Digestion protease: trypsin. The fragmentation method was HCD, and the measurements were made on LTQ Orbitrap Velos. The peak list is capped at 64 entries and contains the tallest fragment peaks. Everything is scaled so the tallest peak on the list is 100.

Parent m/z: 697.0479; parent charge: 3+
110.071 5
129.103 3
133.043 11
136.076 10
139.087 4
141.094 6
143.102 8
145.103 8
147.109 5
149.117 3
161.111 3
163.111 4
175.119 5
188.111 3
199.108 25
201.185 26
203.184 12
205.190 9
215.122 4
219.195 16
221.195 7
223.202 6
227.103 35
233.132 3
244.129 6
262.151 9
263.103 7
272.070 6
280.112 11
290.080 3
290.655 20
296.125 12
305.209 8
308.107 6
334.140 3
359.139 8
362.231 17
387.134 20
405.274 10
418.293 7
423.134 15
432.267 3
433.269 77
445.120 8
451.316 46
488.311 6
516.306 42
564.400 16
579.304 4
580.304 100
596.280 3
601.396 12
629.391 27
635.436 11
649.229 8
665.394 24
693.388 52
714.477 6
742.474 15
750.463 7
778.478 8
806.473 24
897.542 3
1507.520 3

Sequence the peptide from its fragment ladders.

At charge 3+, a precursor m/z of 697.0479 gives a neutral mass of 2088.122 Da.

Reading from the C-terminal end, the y series starts at water plus a proton (19.018):
y1 451.316: +432.298 = K(+304.21)
y2 564.400: +113.084 = L/I
y3 635.436: +71.036 = A
y4 750.463: +115.027 = D
Gap between the last y ion and the whole peptide (MH+): 1338.67 = a gap, not read here

Beginning at a proton (1.007), read the b ions from the N-terminus:
b1 362.231: +361.224 = G with the terminal +304.21
b2 433.269: +71.038 = A
b3 580.304: +147.035 = M(+15.99)
b4 693.388: +113.084 = L/I
b5 806.473: +113.085 = L/I

Joining the ladders at b 806.473 and y 750.463: 533.20 = a gap, not read here

These singly charged ions give only part of the sequence: [iTRAQ8plex]-GAM[Oxidation]LL[533.20]DALK[iTRAQ8plex]. L stands for leucine or isoleucine, which have the same mass.

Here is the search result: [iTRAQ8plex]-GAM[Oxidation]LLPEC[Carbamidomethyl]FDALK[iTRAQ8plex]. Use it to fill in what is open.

533.20: PEC[Carbamidomethyl]F, 533.194 by calculation
Peptide mass: 2088.121 Da (calculated).

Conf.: 99%
Explained peaks:
mz,ion
133.043,immonium C(cam)
199.108,int(PE-CO)
227.103,int(PE)
263.103,int(FD)
272.070,int(EC[Carbamidomethyl]-H2O)
280.112,int(C[Carbamidomethyl]F-CO)
290.080,int(EC[Carbamidomethyl])
305.209,whole tag
308.107,int(C[Carbamidomethyl]F)
334.140,int(FDA)
362.231,b1+
387.134,int(PEC[Carbamidomethyl])
405.274,a2+
423.134,int(C[Carbamidomethyl]FD)
433.269,b2+
451.316,y1+
516.306,b3-CH4SO+
564.400,y2+
580.304,b3+
629.391,b4-CH4SO+
635.436,y3+
649.229,int(PEC[Carbamidomethyl]FD)
665.394,a4+
693.388,b4+
742.474,b5-CH4SO+
750.463,y4+
778.478,a5+
806.473,b5+